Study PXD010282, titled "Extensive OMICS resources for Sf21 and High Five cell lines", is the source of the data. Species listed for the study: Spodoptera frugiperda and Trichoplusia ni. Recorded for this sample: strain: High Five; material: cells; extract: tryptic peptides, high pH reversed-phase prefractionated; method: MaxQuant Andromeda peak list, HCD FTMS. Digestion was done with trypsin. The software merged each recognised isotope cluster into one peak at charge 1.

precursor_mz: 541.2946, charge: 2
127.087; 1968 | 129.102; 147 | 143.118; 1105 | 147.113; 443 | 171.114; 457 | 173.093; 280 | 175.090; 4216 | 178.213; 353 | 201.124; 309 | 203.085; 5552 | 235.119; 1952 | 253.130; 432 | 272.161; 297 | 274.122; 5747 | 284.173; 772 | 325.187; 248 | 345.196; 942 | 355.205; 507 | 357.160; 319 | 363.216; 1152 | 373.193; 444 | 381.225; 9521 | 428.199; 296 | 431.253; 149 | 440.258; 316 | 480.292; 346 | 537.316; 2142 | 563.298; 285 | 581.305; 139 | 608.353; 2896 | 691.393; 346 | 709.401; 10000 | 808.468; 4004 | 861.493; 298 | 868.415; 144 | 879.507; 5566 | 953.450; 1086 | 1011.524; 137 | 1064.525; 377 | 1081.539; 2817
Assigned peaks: 147.113 y1 +K; 284.173 y2 +H; 381.225 y3 +P; 480.292 y4 +V; 537.316 y5 +G; 608.353 y6 +A; 709.401 y7 +T; 355.205 y7²⁺; 808.468 y8 +V; 879.507 y9 +A; 440.258 y9²⁺; 203.085 b2 +AM; 274.122 b3 +A; 373.193 b4 +V; 129.102 y1-H2O; 363.216 y3-H2O; 691.393 y7-H2O; 861.493 y9-H2O; 431.253 y9-H2O²⁺; 175.090 a2; 345.196 a4; 143.118 internal-AV-CO; 171.114 internal-AV; 173.093 internal-TA; 201.124 internal-VT; 235.119 internal-PH; 272.161 internal-AVT; 325.187 internal-AGVP
Possible sequences: {"AMAVTAGVPHK": "99%"}
Monoisotopic mass: 1080.5750 Da | Mass error: -0.3 ppm | Intensity explained: 88% | Cleavages seen: 9 of 10 | Measured neutral mass: 1080.575 Da | Residues the ladder does not order: A1-M2